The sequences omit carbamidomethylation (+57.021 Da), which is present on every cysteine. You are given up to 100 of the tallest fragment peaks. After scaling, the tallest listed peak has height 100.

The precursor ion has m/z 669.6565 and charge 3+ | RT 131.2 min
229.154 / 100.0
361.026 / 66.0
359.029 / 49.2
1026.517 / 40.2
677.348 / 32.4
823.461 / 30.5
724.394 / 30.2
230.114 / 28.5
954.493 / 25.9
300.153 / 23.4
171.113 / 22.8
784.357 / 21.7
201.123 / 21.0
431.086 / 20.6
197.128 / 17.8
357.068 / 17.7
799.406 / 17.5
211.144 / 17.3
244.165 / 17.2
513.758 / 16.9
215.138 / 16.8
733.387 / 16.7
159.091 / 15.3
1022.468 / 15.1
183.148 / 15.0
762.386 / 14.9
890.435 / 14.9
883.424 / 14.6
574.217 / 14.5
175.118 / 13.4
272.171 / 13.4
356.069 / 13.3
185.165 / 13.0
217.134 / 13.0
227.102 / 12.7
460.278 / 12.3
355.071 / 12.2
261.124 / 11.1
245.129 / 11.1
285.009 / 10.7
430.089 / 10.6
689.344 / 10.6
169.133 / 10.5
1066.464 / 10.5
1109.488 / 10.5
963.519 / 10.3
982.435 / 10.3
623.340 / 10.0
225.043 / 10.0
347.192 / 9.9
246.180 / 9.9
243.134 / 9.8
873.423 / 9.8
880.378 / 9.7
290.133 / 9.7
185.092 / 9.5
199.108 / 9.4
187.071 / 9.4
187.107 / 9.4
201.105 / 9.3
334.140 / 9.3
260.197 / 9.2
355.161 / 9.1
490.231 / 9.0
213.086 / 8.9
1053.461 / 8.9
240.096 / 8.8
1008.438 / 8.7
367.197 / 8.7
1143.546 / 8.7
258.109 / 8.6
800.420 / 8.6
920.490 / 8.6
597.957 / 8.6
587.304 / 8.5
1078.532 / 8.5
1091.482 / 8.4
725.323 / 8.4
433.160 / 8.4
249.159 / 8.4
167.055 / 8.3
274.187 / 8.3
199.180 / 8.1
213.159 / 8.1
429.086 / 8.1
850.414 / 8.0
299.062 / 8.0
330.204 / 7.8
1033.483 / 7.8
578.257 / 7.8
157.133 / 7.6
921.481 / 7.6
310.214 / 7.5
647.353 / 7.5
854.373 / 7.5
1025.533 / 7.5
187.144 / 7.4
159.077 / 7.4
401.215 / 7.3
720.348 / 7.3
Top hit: KNDYGFEQAMVTYLAEK
Probability correct: 90%
Next best: none found
Mods: none
Chemical formula: C90H135N21O29S
Explained intensity: 13%
Bonds covered: 11 of 16
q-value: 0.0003
Source protein: Uncharacterized protein aq_aa32 (aq_aa32, O66422)
Organism: Aquifex aeolicus
Measured neutral mass: 2005.948 Da
Residues the ladder does not order: K1-Y4, A15-K17
Fragment annotation: 261.124 b4^2, 347.192 y3, 460.278 y4, 578.257 b5, 623.340 y5, 724.394 y6, 725.323 b6, 823.461 y7, 854.373 b7, 954.493 y8, 982.435 b8, 1025.533 y9, 1053.461 b9

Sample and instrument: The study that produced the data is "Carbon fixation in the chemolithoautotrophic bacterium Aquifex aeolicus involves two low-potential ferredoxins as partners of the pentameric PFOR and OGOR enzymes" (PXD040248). Species of origin: Aquifex aeolicus. Recorded for this sample: strain: VF5; material: cells; medium: SME mineral medium with thiosulfate under H2/CO2; time: late exponential phase; extract: total protein extract (5% SDS), S-Trap digestion. Peptides were generated by digestion with trypsin. How were the spectra acquired? On Q Exactive, using HCD.